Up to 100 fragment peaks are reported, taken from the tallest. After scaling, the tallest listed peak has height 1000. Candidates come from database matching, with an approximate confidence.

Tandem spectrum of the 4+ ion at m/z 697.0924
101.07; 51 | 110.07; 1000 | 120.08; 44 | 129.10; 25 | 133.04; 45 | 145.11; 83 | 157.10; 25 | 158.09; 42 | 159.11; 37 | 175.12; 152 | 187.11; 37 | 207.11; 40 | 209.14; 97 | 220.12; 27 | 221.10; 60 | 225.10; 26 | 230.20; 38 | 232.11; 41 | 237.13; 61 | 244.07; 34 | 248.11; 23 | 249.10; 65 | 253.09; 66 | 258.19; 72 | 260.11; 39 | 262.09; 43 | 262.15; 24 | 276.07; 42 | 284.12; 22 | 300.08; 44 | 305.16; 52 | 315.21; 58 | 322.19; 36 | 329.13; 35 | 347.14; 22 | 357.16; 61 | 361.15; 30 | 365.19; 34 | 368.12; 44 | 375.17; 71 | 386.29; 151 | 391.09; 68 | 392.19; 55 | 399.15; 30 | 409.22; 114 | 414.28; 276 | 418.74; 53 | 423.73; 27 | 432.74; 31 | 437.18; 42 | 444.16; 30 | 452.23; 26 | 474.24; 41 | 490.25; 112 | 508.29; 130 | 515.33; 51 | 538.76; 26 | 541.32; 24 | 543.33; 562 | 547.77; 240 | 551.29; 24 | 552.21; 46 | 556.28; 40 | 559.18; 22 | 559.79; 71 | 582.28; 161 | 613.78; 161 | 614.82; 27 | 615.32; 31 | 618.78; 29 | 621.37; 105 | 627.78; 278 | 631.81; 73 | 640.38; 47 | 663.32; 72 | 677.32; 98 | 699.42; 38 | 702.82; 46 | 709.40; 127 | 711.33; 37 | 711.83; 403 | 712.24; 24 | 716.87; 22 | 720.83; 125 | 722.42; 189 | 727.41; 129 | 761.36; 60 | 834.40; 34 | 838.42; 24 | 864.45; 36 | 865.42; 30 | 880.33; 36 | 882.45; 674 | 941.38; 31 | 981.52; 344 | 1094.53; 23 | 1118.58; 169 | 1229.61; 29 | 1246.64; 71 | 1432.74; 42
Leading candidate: (+144.10)-LGVEPSHDDC(+57.02)VSVQHVC(+57.02)TIVSFR 99%
Modified residues: an iTRAQ 4-plex tag on the N-terminus, carbamidomethylation on C10 and carbamidomethylation on C17
Elemental formula: C116[13C]3H189N34[15N]O38S2
Calculated monoisotopic mass: 2784.3445 Da
Precursor error: -1.4 ppm
Share of listed intensity explained: 87%
Neutral mass: 2784.340 Da
Residues whose order the peaks leave open: none
Assigned peaks: 101.07 = imm. Q | 110.07 = imm. H | 120.08 = imm. F | 129.10 = GV-CO internal | 133.04 = imm. C(cam) | 145.11 = tag ion | 157.10 = GV internal | 158.09 = y1-NH3 | 159.11 = VS-CO internal | 175.12 = y1 | 187.11 = VS internal | 209.14 = HV-CO internal | 225.10 = SH internal | 230.20 = a1 | 232.11 = C(+57.02)V-CO internal | 237.13 = HV internal | 244.07 = C(+57.02)T-H2O internal | 253.09 = HD internal | 258.19 = b1 | 260.11 = C(+57.02)V internal | 262.09 = C(+57.02)T internal | 276.07 = DC(+57.02) internal | 305.16 = y2-NH3 | 315.21 = b2 | 322.19 = y2 | 329.13 = C(+57.02)VS-H2O internal | 347.14 = C(+57.02)VS internal | 357.16 = C(+57.02)TI-H2O internal | 361.15 = VC(+57.02)T internal | 365.19 = VQH internal | 368.12 = HDD internal | 375.17 = C(+57.02)TI internal | 386.29 = a3 | 391.09 = DDC(+57.02) internal | 392.19 = y3-NH3 | 409.22 = y3 | 414.28 = b3 | 423.73 = b7-H2O(2+) | 432.74 = b7(2+) | 437.18 = PSHD internal | 452.23 = SVQH internal | 474.24 = VC(+57.02)TI internal | 490.25 = b8(2+) | 508.29 = y4 | 515.33 = a4 | 538.76 = b9-H2O(2+) | 543.33 = b4 | 547.77 = b9(2+) | 552.21 = PSHDD internal | 559.79 = y9(2+) | 614.82 = y10-H2O(2+) | 615.32 = y10-H2O(2+)+i | 618.78 = b10-H2O(2+) | 621.37 = y5 | 627.78 = b10(2+) | 640.38 = b5 | 677.32 = b11(2+) | 699.42 = a6 | 709.40 = b6-H2O | 711.83 = b12-H2O(2+) | 712.24 = PSHDDC(+57.02) internal | 716.87 = y12(2+) | 720.83 = b12(2+) | 722.42 = y6 | 727.41 = b6 | 761.36 = b13-H2O(2+) | 834.40 = b14(2+) | 864.45 = y7-H2O | 865.42 = y7-NH3 | 882.45 = y7 | 981.52 = y8 | 1094.53 = b9 | 1118.58 = y9 | 1229.61 = y10-NH3 | 1246.64 = y10 | 1432.74 = y12

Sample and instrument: Origin (species): Mus musculus. Conditions of this sample: material: sperm; itraq mix: Cmtm4 knockout and wild type. Enzymatic digestion was performed using trypsin. Acquisition instrument: Q Exactive.